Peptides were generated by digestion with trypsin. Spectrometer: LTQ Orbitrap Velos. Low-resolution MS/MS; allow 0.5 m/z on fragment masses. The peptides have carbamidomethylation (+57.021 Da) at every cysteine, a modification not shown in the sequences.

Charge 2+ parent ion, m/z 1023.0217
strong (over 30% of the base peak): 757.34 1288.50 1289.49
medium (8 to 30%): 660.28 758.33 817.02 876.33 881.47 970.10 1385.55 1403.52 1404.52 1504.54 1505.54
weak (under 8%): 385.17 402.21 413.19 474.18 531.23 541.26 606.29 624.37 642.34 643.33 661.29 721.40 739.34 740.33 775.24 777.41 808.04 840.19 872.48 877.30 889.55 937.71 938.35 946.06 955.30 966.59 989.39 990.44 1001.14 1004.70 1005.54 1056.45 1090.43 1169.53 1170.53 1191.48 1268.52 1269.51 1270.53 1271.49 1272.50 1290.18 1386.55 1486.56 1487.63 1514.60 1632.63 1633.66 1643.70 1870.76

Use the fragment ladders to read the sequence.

The precursor at m/z 1023.0217, charge 2+, has a neutral mass of 2044.029 Da.

y ions in order from the C-terminus, measured from water plus a proton (19.018):
y? 402.21: +383.19 = a stretch of undetermined residues
y? 531.23: +129.02 = E
y? 660.28: +129.05 = E
y? 775.24: +114.96 = D
y? 876.33: +101.09 = T
y? 989.39: +113.06 = L/I
y? 1090.43: +101.04 = T
y? 1191.48: +101.05 = T
y? 1288.50: +97.02 = P
y? 1403.52: +115.02 = D
y? 1504.54: +101.02 = T
y? 1632.63: +128.09 = K/Q
MH+ - last y ion: 412.41 = a stretch of undetermined residues

b series read N-terminus first; origin at a proton (1.007):
b? 413.19: +412.18 = a stretch of undetermined residues
b? 541.26: +128.07 = K/Q
b? 642.34: +101.08 = T
b? 757.34: +115.00 = D
b? 955.30: +197.96 = tentatively P + T, or V + V, order unknown
b? 1056.45: +101.15 = T
b? 1169.53: +113.08 = L/I
b? 1514.60: +345.07 = a stretch of undetermined residues
b? 1643.70: +129.10 = E
b? 1870.76: +227.06 = tentatively A + R, or K/Q + V, or L/I + N, order unknown
End of the b ladder to MH+ - H2O: 156.27 = R

Sequence with mass gaps: [412.18 Da](K/Q)TDPTTLTDEE[227.06 Da]R. L = Leu or Ile.

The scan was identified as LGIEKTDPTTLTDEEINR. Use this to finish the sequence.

412.18 Da is LGIE, whose residues add up to 412.232.
227.06 Da is IN, whose residues add up to 227.127.
Peptide mass: 2044.032 Da (calculated).

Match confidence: confident
Assigned peaks: 1288.50 is y11; 1289.49 is y11 M+1; 757.34 is b7; 1504.54 is y13; 1403.52 is y12; 817.02 is y14++; 660.28 is y5; 1385.55 is b13 or y12-H2O; 1505.54 is y13 M+1; 1404.52 is y12 M+1; 876.33 is y7; 881.47 is y15++; 758.33 is b7 M+1; 989.39 is y8; 642.34 is b6; 739.34 is b7-H2O; 1169.53 is b11; 1090.43 is y9; 1486.56 is y13-H2O; 775.24 is y6; 872.48 is y15-H2O++; 541.26 is b5; 413.19 is b4; 990.44 is y8 M+1; 966.59 is y17++; 1632.63 is y14; 877.30 is y7 M+1; 1191.48 is y10; 661.29 is y5 M+1; 531.23 is y4; 1056.45 is b10; 955.30 is b9; 938.35 is b9-NH3; 402.21 is y3; 1170.53 is b11 M+1; 1643.70 is b15; 643.33 is b6 M+1; 1514.60 is b14; 1633.66 is y14 M+1; 1870.76 is b17